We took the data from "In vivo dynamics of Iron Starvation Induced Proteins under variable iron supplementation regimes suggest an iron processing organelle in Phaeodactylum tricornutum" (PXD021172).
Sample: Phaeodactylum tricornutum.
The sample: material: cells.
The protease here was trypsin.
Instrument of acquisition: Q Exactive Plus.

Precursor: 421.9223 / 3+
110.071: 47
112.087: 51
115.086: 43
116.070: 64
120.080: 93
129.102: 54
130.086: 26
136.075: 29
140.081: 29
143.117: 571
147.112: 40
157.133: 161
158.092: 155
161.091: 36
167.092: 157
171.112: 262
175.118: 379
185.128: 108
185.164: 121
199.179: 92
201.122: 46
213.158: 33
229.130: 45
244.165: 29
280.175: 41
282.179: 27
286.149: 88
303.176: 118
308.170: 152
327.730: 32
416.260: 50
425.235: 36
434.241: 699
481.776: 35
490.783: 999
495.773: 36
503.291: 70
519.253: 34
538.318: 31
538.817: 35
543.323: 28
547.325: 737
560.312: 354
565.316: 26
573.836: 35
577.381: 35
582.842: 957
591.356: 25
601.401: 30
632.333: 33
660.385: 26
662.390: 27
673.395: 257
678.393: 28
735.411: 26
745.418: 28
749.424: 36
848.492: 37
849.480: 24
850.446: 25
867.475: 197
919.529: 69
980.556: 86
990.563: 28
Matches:
1. VALLH(cam)LGSLGAR	good, 90%
Chemical formula: C56H98N18O15; Bond coverage: 10 of 11; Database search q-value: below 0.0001; Stretches of unproven order: G10-A11
Ions assigned:
y1 175.118
y3 303.176
y4 416.260
y5 503.291
y6 560.312
y7 673.395
y8 867.475
y8(2+) 434.241
y9 980.556
y9(2+) 490.783
y10(2+) 547.325
y11(2+) 582.842
b2 171.112
b5 591.356
b8 848.492
y1-NH3 158.092
y2-NH3 229.130
y3-NH3 286.149
y8-NH3 850.446
y8-H2O(2+) 425.235
y9-H2O(2+) 481.776
y10-H2O(2+) 538.318
y10-NH3(2+) 538.817
y11-H2O(2+) 573.836
a2 143.117
int AL-CO 157.133
int AL 185.128
int SL 201.122
int LH(cam)-CO 280.175
int LH(cam) 308.170
immonium H 110.071
immonium R-NH3 112.087